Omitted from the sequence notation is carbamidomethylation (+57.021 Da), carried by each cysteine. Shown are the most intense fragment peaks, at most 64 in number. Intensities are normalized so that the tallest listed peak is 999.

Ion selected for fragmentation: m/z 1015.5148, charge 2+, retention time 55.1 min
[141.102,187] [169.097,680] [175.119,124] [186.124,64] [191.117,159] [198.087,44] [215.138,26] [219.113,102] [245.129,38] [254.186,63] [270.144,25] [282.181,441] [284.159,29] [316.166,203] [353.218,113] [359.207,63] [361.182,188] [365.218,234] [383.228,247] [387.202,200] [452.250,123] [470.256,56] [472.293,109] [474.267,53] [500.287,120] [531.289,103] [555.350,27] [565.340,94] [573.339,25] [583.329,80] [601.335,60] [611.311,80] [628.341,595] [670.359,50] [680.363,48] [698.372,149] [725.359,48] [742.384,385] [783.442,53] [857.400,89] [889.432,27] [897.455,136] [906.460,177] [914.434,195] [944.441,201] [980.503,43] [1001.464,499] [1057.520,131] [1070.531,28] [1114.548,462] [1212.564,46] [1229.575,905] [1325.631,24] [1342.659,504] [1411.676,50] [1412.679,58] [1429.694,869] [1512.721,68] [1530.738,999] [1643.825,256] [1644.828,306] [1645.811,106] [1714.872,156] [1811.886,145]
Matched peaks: 1530.738 y15 | 1229.575 y12 | 1429.694 y14 | 169.097 PA internal | 1342.659 y13 | 1001.464 y10 | 1114.548 y11 | 282.181 PAL internal | 1644.828 y16 isotope | 1643.825 y16 | 383.228 PALT internal | 316.166 b3 | 387.202 b4 | 914.434 y9 | 361.182 y3 | 141.102 PA-CO internal | 906.460 y18++ | 191.117 a2 | 1714.872 y17 | 897.455 y18-H2O++ | 500.287 b5 | 472.293 a5 | 531.289 y5 | 219.113 b2 | 583.329 b6-H2O | 1512.721 y15-H2O | 359.207 a4 | 601.335 b6 | 1412.679 y14-H2O isotope | 783.442 b8-H2O | 670.359 b7-H2O | 1411.676 y14-H2O | 245.129 FP internal | 215.138 LT internal | 573.339 a6 | 1325.631 y13-NH3
First choice: AFPALTSLDLSDNPGLGERG
Confidence: favoured, 80%
Could also be: AFPALTSLDLSDNGPLGERG - outside chance, 15%
Neutral mass: 2029.015 Da

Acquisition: Sampled organism(s): Homo sapiens. Sample conditions: material: extracellular vesicles from monocyte-derived macrophages. Fragmented using HCD.